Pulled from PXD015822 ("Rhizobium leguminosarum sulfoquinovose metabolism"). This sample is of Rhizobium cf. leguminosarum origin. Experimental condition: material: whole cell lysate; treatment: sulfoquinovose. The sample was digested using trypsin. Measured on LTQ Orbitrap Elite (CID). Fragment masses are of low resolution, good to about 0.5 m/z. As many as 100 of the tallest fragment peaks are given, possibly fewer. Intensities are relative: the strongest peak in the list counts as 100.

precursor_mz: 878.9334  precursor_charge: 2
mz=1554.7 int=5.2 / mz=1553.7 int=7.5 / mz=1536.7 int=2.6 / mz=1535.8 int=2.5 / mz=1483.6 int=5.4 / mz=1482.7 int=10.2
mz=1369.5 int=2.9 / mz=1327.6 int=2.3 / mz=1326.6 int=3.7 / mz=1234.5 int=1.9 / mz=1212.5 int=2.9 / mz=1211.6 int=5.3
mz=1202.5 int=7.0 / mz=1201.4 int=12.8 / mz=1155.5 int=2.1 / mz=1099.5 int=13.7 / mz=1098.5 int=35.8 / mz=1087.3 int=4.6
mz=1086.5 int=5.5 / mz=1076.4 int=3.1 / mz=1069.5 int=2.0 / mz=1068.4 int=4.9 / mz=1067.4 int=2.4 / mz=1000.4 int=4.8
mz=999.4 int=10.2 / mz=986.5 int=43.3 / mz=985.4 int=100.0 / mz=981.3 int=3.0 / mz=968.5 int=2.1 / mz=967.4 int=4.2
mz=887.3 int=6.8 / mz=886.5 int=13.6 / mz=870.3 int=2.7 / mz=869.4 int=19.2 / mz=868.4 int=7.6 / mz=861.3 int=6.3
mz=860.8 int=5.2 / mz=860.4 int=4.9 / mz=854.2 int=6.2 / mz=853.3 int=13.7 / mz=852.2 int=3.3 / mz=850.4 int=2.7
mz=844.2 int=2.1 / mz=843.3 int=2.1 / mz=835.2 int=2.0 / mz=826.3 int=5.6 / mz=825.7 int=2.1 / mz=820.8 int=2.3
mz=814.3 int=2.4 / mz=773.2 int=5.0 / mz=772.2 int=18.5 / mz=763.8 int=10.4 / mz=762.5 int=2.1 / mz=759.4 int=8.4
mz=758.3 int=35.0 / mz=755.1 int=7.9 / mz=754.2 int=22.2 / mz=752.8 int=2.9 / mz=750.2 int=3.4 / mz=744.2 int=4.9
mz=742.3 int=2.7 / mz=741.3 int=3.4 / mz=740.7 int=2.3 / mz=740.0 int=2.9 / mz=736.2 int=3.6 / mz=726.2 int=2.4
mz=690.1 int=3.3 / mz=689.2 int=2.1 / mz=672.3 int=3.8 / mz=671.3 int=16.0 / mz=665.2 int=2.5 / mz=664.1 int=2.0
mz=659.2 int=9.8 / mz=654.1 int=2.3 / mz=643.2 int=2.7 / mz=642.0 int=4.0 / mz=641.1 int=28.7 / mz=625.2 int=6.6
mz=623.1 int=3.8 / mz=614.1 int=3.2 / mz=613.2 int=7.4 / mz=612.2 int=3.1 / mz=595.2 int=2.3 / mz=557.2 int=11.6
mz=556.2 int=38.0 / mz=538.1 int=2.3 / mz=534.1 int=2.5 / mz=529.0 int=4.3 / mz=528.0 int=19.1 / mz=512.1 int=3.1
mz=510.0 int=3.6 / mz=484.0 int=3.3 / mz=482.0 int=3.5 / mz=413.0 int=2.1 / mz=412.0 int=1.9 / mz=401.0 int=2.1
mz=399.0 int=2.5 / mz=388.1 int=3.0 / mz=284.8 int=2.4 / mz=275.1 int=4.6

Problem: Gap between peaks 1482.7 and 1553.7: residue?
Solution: The gap comes to 71.0. The residue that fits is alanine (A), residue mass 71.0.

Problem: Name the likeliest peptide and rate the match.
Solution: EEGDDLIVQSDPALAGK
Estimated probability: 99%
Could also be: none in contention

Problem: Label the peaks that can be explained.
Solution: 275.1 is y3, 388.1 is y4, 556.2 is y6, 671.3 is y7, 758.3 is y8, 886.5 is y9, 985.4 is y10, 1098.5 is y11, 1211.6 is y12, 1326.6 is y13, 659.2 is b6, 772.2 is b7, 999.4 is b9, 1086.5 is b10, 1201.4 is b11, 1369.5 is b13, 1482.7 is b14, 1553.7 is b15, 868.4 is y9-H2O, 869.4 is y9-NH3, 967.4 is y10-H2O, 413.0 is b4-H2O, 528.0 is b5-H2O, 641.1 is b6-H2O, 754.2 is b7-H2O, 853.3 is b8-H2O, 981.3 is b9-H2O, 1068.4 is b10-H2O, 1536.7 is b15-NH3, 744.2 is a7, 843.3 is a8, 529.0 is b5-H2O iso1, 557.2 is y6 iso1, 642.0 is b6-H2O iso1, 672.3 is y7 iso1, 755.1 is b7-H2O iso1, 759.4 is y8 iso1, 773.2 is b7 iso1, 854.2 is b8-H2O iso1, 870.3 is y9-NH3 iso1, 887.3 is y9 iso1, 986.5 is y10 iso1, 1000.4 is b9 iso1, 1099.5 is y11 iso1, 1202.5 is b11 iso1, 1212.5 is y12 iso1, 1327.6 is y13 iso1, 1483.6 is b14 iso1, 1554.7 is b15 iso1

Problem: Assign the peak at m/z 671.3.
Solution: At m/z 671.3: y7, corresponding to the last 7 residues (DPALAGK), charge 1+.

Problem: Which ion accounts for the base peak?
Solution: m/z 985.4 is identified as y10, representing the last 10 residues (VQSDPALAGK), charge 1+.